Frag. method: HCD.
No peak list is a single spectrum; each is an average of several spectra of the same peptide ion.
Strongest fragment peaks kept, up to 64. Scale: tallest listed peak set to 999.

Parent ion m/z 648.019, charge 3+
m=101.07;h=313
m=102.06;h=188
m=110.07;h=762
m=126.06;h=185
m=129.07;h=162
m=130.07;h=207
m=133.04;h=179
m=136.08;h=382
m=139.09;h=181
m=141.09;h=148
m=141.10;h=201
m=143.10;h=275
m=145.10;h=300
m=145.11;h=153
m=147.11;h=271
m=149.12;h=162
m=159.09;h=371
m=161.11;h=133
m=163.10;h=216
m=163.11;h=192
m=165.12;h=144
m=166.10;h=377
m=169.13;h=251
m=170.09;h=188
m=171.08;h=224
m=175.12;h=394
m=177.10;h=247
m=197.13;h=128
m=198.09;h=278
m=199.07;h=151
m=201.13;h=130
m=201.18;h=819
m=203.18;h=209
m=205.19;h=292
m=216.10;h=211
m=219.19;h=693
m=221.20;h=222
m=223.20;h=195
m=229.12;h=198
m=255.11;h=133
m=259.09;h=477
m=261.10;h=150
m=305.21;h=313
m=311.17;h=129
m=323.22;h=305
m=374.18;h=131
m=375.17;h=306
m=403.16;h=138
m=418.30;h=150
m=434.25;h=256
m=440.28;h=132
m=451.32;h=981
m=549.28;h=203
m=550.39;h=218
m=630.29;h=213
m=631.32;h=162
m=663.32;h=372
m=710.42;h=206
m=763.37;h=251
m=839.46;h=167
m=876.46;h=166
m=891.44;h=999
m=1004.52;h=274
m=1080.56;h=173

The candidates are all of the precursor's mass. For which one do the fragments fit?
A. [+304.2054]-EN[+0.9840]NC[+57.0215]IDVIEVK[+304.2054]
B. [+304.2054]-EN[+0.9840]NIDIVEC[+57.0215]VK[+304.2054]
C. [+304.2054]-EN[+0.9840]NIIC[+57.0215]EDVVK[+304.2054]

B; [+304.2054]-EN[+0.9840]NIDIVEC[+57.0215]VK[+304.2054].

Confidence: strong
Competing matches: [+304.2054]-ENN[+0.9840]IDIVEC[+57.0215]VK[+304.2054] [very weak]
Labelled peaks (top candidate): Imm-E at 102.06, Imm-C(cam) at 133.04, tag ion at 305.21, b1+ at 434.25, y1+ at 451.32, b2+ at 549.28, y2+ at 550.39, b3+ at 663.32, y3+ at 710.42, y4+ at 839.46, b5+ at 891.44, b6+ at 1004.52